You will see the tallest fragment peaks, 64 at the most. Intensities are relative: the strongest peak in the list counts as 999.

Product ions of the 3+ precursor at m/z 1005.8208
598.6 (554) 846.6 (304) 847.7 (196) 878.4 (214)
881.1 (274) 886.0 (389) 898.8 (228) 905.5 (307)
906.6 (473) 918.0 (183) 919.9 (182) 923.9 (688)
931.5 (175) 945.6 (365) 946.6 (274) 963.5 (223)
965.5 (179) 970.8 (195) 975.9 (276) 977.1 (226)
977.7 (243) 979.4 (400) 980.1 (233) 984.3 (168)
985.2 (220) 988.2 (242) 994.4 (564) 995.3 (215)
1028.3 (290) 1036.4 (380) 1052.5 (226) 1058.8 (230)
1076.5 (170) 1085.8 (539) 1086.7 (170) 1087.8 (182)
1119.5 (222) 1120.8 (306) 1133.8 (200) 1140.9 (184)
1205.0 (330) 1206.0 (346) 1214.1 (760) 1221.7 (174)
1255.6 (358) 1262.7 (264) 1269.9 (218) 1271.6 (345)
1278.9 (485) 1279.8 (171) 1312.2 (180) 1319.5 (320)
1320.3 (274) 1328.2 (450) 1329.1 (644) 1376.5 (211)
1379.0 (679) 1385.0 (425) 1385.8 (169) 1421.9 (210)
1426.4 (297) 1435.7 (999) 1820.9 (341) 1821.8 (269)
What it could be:
* SC[+57.0215]LNDC[+57.0215]YDKVSSIYDHLVKEESLIK (99%)
Modifications: carbamidomethylation on C2 and carbamidomethylation on C6; Precursor error: +1.3 ppm; Matched intensity: 55%; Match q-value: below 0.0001; Precursor neutral mass: 3014.441 Da; Order not shown by the fragments: S1-C2, D5-C6, K9-V10, S11-D15, K19-E21, S22-L23, I24-K25
Interpreted peaks: {"598.6": "y10(2+)", "846.6": "y7", "847.7": "y7 13C", "881.1": "y15(2+)", "886.0": "y22(3+)", "919.9": "b23(3+)", "923.9": "y23(3+)", "945.6": "y8", "946.6": "y8 13C", "979.4": "b16(2+)", "994.4": "y17(2+)", "1028.3": "b8", "1036.4": "b17(2+)", "1052.5": "y18(2+)", "1058.8": "y9", "1076.5": "b18-18(2+)", "1085.8": "b18(2+)", "1133.8": "y19(2+)", "1140.9": "b19-18(2+)", "1214.1": "b20(2+) or y20(2+)", "1255.6": "b10", "1269.9": "b21-18(2+)", "1271.6": "y21(2+)", "1278.9": "b21(2+)", "1328.2": "y22(2+)", "1379.0": "b23(2+)", "1385.0": "y23(2+)", "1426.4": "b24-18(2+)", "1820.9": "b15", "1821.8": "b15 13C"}

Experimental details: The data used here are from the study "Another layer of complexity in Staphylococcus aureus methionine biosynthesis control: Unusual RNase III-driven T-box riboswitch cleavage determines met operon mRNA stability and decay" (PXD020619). Source species: Staphylococcus aureus subsp. aureus str. Newman. The sample: strain: Newman; material: cells; medium: chemically defined medium without methionine; treatment: methionine addition after methionine deprivation; dose: 10 mM methionine; time: 60 min after methionine addition; method: Orbitrap Elite, label-free. Digested with trypsin. Fragmentation was carried out by CID. Fragments were measured at unit resolution, so match them within 0.5 m/z.